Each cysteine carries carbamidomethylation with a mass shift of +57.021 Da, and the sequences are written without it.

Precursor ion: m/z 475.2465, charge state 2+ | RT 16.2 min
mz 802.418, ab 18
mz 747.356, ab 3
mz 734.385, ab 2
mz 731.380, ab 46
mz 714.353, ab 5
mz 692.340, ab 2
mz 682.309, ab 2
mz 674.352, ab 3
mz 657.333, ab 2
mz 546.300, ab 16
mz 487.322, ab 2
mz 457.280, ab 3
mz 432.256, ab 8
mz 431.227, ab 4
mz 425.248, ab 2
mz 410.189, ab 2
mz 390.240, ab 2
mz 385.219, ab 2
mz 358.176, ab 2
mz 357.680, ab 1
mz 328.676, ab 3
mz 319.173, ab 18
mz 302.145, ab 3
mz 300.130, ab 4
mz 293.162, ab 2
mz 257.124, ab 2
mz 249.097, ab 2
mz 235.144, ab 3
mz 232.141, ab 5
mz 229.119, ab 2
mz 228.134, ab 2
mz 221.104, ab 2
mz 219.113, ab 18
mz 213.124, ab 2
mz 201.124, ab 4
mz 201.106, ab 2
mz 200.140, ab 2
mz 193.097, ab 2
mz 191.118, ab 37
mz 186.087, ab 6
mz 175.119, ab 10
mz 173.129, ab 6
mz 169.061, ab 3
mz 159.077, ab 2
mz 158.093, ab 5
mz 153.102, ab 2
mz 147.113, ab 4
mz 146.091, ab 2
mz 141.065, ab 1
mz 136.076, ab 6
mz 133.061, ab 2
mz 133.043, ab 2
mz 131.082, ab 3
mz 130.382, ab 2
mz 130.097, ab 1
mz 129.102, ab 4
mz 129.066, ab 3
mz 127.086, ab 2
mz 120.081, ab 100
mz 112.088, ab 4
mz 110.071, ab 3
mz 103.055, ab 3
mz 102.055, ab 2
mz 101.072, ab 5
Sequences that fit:
- FAGQNISGR (99%)
Observed mass: 948.478 Da; Termini: one end was not made by the enzyme
Matched peaks: 101.072 -> Q immonium, 112.088 -> R-NH3 immonium, 120.081 -> F immonium, 129.066 -> int. AG, 158.093 -> y1-NH3+, 173.129 -> int. IS-CO, 175.119 -> y1+, 186.087 -> int. GQ, 191.118 -> a2+, 200.140 -> int. NI-CO, 201.124 -> int. IS, 219.113 -> b2+, 228.134 -> int. NI, 232.141 -> y2+, 257.124 -> int. AGQ, 300.130 -> int. GQN, 302.145 -> y3-NH3+, 319.173 -> y3+, 328.676 -> y6-H2O++, 357.680 -> y7-NH3++, 432.256 -> y4+, 546.300 -> y5+, 657.333 -> y6-NH3+, 714.353 -> y7-NH3+, 731.380 -> y7+, 802.418 -> y8+

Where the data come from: Protease for the digest: trypsin. Mass spectrometer Q Exactive HF, fragmentation HCD.